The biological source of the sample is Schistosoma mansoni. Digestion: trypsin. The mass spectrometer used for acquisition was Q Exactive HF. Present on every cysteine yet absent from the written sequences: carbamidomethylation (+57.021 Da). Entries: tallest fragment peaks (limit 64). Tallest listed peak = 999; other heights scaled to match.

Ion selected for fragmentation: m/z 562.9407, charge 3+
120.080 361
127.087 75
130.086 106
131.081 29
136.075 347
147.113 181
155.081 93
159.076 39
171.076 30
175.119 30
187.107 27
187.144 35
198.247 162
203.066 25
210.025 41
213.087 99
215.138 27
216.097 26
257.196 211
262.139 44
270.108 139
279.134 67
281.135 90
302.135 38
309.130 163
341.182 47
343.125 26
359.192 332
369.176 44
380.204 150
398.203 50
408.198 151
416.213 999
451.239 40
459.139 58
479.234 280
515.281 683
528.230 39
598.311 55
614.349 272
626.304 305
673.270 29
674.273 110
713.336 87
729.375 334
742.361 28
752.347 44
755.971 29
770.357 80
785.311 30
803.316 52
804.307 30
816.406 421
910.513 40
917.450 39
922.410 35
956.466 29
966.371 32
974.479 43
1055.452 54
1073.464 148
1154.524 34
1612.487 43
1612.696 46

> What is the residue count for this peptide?
18 residues in total.

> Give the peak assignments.
F immonium	120.08
internal-GP-CO	127.09
y1-NH3+	130.09
internal-GT-CO	131.08
y1+	147.11
internal-GP	155.08
internal-GT	159.08
internal-SD	203.07
internal-PD	213.09
y2+	262.14
internal-GPD	270.11
a4+	281.14
internal-SDV	302.14
b4+	309.13
y3-H2O+	341.18
y3+	359.19
internal-VGPD	369.18
a5+	380.20
y4-H2O+	398.20
b5+	408.20
y4+	416.21
a6+	451.24
b6+	479.23
y5+	515.28
b12-H2O++	528.23
a7+	598.31
y6+	614.35
b7+	626.30
b8+	713.34
y7+	729.38
a9+	742.36
b9-H2O+	752.35
b9+	770.36
y8+	816.41
y9+	917.45
y10-H2O+	956.47
y10+	974.48
b12-H2O+	1055.45
b12+	1073.46
b13-H2O+	1154.52

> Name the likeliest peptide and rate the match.
GGGHVAFSGTSDVVGPDK
Assignment confidence: 0.99

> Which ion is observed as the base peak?
Assignment for m/z 416.213: y4+, i.e. the last 4 residues (GPDK), charge 1+.

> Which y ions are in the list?
y1, y2, y3, y4, y5, y6, y7, y8, y9 and y10.

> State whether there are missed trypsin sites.
None were missed.

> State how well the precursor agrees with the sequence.
The error is -0.4 ppm relative to the theoretical m/z of 562.9409.